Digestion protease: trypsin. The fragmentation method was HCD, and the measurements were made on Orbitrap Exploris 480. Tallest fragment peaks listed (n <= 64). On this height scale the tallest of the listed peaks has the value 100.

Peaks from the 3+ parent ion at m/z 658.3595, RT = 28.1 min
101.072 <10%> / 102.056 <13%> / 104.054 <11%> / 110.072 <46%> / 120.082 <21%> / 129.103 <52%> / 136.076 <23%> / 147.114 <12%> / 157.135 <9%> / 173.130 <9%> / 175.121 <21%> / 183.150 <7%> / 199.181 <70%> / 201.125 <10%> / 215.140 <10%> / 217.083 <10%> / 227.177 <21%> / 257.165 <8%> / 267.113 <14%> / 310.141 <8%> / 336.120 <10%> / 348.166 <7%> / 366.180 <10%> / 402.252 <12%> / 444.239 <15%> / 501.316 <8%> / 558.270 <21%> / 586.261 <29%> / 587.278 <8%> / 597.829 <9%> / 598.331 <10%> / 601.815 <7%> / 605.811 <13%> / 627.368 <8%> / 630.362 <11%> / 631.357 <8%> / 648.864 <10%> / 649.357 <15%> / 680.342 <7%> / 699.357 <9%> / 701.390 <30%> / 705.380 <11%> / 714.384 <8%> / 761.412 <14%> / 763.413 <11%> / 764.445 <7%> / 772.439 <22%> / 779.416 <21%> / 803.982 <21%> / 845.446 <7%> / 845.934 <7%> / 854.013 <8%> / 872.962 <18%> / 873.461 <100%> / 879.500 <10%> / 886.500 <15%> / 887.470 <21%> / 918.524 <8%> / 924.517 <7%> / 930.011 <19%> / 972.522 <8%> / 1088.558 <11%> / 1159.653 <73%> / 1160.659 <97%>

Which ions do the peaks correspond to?
y1: 175.121
y4: 402.252
y5: 501.316
y6: 630.362
y7: 701.390
y8: 772.439
y12^2+: 597.829
b5: 680.342
b6: 779.416
b9: 1088.558
y2-17: 257.165
b6-18: 761.412
imm(Q): 101.072
imm(E): 102.056
imm(F): 120.082
y12^2+ M+1: 598.331

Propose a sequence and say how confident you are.
FFQKEVPPDIAAEVGAVR
ID confidence: 99%

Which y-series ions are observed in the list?
y1, y4, y5, y6, y7, y8 and y12.

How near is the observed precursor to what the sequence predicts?
The computed m/z is 658.3545; the error is therefore +7.5 ppm.